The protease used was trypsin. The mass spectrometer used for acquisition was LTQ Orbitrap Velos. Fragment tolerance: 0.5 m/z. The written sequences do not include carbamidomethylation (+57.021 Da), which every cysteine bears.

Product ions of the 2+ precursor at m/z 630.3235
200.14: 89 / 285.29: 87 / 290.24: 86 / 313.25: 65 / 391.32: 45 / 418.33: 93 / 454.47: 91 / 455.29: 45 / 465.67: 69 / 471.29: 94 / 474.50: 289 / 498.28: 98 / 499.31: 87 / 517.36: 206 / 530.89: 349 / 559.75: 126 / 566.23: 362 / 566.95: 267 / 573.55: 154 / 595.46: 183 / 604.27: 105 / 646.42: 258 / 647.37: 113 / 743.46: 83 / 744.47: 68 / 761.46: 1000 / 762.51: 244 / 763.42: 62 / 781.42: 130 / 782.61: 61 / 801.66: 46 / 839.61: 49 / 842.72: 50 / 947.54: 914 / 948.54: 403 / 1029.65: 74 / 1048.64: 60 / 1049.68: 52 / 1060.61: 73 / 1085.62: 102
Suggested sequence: GAALWDEVKDR, very high
Modified residues: none; Calculated mass: 1258.6306 Da; Precursor mass error: +1.5 ppm; Share of listed intensity explained: 70%; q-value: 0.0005; Neutral mass: 1258.632 Da; Stretches of unproven order: G1-A2
Explained peaks:
  290.24 y2
  418.33 y3
  517.36 y4
  646.42 y5
  761.46 y6
  947.54 y7
  474.50 y7(2+)
  1060.61 y8
  530.89 y8(2+)
  566.23 y9(2+)
  200.14 b3
  313.25 b4
  743.46 b7
  1085.62 b10
  285.29 a4
  647.37 y5 iso1
  762.51 y6 iso1
  948.54 y7 iso1